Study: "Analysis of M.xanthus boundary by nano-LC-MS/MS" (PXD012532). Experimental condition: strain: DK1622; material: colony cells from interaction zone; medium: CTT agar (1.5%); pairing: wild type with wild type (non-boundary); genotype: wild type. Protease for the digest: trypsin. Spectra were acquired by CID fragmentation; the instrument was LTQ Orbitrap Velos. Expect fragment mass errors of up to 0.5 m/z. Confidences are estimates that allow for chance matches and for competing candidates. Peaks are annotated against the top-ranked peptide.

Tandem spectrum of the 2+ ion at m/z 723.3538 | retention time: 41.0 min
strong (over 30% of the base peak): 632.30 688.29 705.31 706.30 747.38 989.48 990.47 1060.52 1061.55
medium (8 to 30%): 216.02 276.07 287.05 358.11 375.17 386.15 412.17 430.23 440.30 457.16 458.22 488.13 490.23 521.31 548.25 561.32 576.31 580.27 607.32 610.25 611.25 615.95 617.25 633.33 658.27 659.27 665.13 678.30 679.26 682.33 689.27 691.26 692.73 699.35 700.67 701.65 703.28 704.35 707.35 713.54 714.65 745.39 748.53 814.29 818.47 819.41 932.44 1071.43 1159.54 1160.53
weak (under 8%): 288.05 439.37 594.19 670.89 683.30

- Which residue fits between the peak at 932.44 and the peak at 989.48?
  Subtraction gives 57.04, which matches the residue mass of glycine (G) (57.02).

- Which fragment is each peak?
  y2 at 276.07 | y3 at 375.17 | y4 at 490.23 | y5 at 561.32 | y6 at 632.30 | y7 at 747.38 | y8 at 818.47 | y9 at 932.44 | y10 at 989.48 | y11 at 1060.52 | y12 at 1159.54 | y12++ at 580.27 | y13++ at 615.95 | b2 at 216.02 | b3 at 287.05 | b4 at 386.15 | b5 at 457.16 | b8 at 699.35 | b9 at 814.29 | b12 at 1071.43 | b5-H2O at 439.37 | b5-NH3 at 440.30 | b7-H2O at 610.25 | b7-NH3 at 611.25 | b8-NH3 at 682.33 | a4 or y3-NH3 at 358.11 | y6 isotope at 633.33 | b8-NH3 isotope at 683.30 | y7 isotope at 748.53 | y8 isotope at 819.41 | y10 isotope at 990.47 | y11 isotope at 1061.55 | y12 isotope at 1160.53

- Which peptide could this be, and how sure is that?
  TNAVAGNADAADVTR (very strong, 99%)